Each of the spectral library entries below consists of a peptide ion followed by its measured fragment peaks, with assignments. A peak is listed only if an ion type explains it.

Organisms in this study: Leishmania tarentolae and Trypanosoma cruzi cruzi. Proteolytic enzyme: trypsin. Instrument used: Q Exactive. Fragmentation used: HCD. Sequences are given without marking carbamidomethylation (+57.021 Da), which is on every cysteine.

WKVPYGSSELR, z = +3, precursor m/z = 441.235
peak 136.0758 100 [imm. Y]
peak 158.0930 14 [b2²⁺]
peak 159.0917 45 [imm. W]
peak 175.1194 65 [y1]
peak 288.2029 32 [y2]
peak 315.1783 16 [b2]
peak 504.2800 29 [y4]
peak 591.3115 25 [y5]
peak 648.3320 52 [y6]
peak 908.4494 15 [y8]
Est. probability: 99%

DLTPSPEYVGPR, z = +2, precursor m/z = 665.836
peak 157.0972 20 [VG internal]
peak 167.0818 2 [PS-H2O internal]
peak 171.1133 4 [TP-CO internal]
peak 181.0971 5 [TP-H2O internal]
peak 185.0921 25 [PS internal]
peak 199.1077 9 [TP internal]
peak 201.1233 79 [a2]
peak 227.1025 6 [PE internal]
peak 229.1182 67 [b2]
peak 268.1294 4 [TPS-H2O internal]
peak 286.1396 4 [TPS internal]
peak 302.1713 3 [a3]
peak 312.1592 2 [b3-H2O]
peak 329.1926 12 [y3]
peak 330.1651 17 [b3]
peak 390.1665 2 [PEY internal]
peak 409.2135 24 [y7²⁺]
peak 428.2615 7 [y4]
peak 443.7261 2 [y8-H2O²⁺]
peak 452.7305 5 [y8²⁺]
peak 501.2562 11 [y9²⁺]
peak 542.7763 3 [y10-H2O²⁺]
peak 551.7792 5 [y10²⁺]
peak 591.3250 14 [y5]
peak 673.3224 2 [PSPEYV internal]
peak 720.3668 7 [y6]
peak 817.4206 55 [y7]
peak 904.4525 24 [y8]
peak 983.4960 2 [y9-H2O]
peak 1001.5051 100 [y9]
peak 1102.5537 6 [y10]
Est. probability: 99%

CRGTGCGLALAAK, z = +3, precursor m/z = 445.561
peak 129.1024 35 [y1-H2O]
peak 130.0865 17 [y1-NH3]
peak 133.0432 64 [a1]
peak 143.1179 27 [GL-CO internal]
peak 147.1130 45 [y1]
peak 157.1339 22 [LA-CO internal]
peak 171.1131 11 [GL internal]
peak 185.1285 31 [LA internal]
peak 200.1392 8 [y2-H2O]
peak 218.1501 50 [y2]
peak 242.1497 19 [GLA internal]
peak 256.1656 32 [ALA internal]
peak 289.1871 63 [y3]
peak 317.1387 8 [b2]
peak 327.2027 7 [ALAA internal]
peak 402.2710 42 [y4]
peak 473.3083 100 [y5]
peak 475.2083 13 [b4]
peak 504.2328 11 [a5]
peak 532.2305 50 [b5]
peak 586.3945 16 [y6]
peak 643.4150 56 [y7]
peak 692.2571 8 [b6]
peak 721.2880 17 [a7]
peak 749.2822 74 [b7]
Est. probability: 99%

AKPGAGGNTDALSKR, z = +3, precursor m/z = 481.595
peak 129.1124 19 [imm. R]
peak 175.1193 63 [y1]
peak 200.1390 100 [b2]
peak 226.1181 44 [PGA internal]
peak 340.1637 21 [PGAGG internal]
peak 390.2449 61 [y3]
peak 454.2056 22 [PGAGGN internal]
peak 503.3311 57 [y4]
peak 574.3693 55 [y5]
peak 622.3244 64 [y13²⁺]
peak 689.3938 48 [y6]
peak 790.4350 30 [y7]
peak 1018.5226 28 [y10]
peak 1146.5903 34 [y12]
Est. probability: 99%

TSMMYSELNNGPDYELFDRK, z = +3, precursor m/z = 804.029
peak 171.0768 19 [b2-H2O]
peak 189.0871 72 [b2]
peak 217.0821 23 [SE internal]
peak 235.0935 28 [MM-CO internal]
peak 263.0879 27 [MM internal]
peak 302.1172 100 [b3-H2O]
peak 303.2137 62 [y2]
peak 320.1273 68 [b3]
peak 362.1353 20 [YSE-H2O internal]
peak 380.1461 17 [YSE internal]
peak 418.2401 21 [y3]
peak 565.3100 29 [y4]
peak 678.3962 33 [y5]
peak 807.4412 19 [y6]
peak 898.9244 24 [y15²⁺]
peak 970.4998 44 [y7]
peak 980.4591 23 [y16²⁺]
peak 1182.5770 46 [y9]
peak 1239.6040 55 [y10]
peak 1353.6431 36 [y11]
peak 1467.6898 34 [y12]
Est. probability: 99%

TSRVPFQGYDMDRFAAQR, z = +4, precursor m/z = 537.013
peak 158.0926 7 [y1-NH3]
peak 175.1190 40 [y1]
peak 217.1335 17 [PF-CO internal]
peak 245.1277 10 [PF internal]
peak 262.1525 8 [b5-H2O²⁺]
peak 271.1579 38 [b5²⁺]
peak 345.1882 30 [b3]
peak 374.2162 10 [y3]
peak 374.7133 22 [y6²⁺]
peak 416.2601 19 [a4]
peak 426.2477 11 [b4-H2O]
peak 444.2561 71 [b4]
peak 497.7474 42 [y8²⁺]
peak 555.2612 27 [y9²⁺]
peak 592.3216 12 [y5]
peak 636.7942 18 [y10²⁺]
peak 660.3817 27 [a6]
peak 665.3034 100 [y11²⁺]
peak 681.9956 7 [y17³⁺]
peak 682.3337 10 [y17³⁺+i]
peak 688.3774 59 [b6]
peak 720.8198 47 [y12-NH3²⁺]
peak 729.3331 22 [y12²⁺]
peak 816.4383 8 [b7]
Est. probability: 99%